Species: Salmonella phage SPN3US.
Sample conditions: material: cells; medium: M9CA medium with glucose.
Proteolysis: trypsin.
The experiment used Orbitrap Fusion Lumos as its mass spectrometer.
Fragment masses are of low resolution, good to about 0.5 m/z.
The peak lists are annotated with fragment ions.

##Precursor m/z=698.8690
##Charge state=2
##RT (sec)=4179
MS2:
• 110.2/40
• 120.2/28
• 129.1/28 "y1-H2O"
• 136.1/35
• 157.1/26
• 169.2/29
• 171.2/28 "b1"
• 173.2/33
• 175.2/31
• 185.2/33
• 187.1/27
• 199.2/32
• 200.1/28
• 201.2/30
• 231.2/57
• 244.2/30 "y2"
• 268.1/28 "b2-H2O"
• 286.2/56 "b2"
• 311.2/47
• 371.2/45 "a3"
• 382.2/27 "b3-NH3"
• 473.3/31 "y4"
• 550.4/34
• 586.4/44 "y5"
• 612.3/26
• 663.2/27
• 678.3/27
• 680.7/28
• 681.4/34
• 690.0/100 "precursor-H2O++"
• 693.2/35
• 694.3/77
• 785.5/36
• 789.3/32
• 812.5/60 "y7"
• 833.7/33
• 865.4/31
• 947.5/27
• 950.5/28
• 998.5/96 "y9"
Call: [Acetyl]-QDIGEILIDNPK (confidence 85%) / something else (confidence 15%)
PTMs: acetylation on the N-terminus
Monoisotopic mass: 1395.7246 Da
Backbone bonds with an ion: 7 of 11
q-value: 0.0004
Observed mass: 1395.723 Da
Order not shown by the fragments: G4-E5, D9-N10, P11-K12